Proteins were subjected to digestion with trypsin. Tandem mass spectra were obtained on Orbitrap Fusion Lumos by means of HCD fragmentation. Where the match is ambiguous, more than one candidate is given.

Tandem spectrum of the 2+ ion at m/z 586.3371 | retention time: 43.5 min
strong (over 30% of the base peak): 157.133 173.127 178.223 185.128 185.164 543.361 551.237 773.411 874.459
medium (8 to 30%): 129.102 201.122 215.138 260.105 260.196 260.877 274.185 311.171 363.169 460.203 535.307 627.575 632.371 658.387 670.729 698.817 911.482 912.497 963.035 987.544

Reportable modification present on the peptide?
Negative.

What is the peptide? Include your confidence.
  LAITDDGLVVR (confident)

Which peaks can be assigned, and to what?
y2: 274.19
y5: 543.36
y6: 658.39
y7: 773.41
y8: 874.46
y9: 987.54
b2: 185.13
a2: 157.13
internal IT: 215.14

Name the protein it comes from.
Low molecular weight protein antigen 6 PH domain-containing protein (MSMEG_0025, A0QNF7), residues 61 to 71.

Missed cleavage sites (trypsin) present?
There are none.

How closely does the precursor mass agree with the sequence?
From the calculated m/z, 586.3377, an error of -1.0 ppm follows.

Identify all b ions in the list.
b2.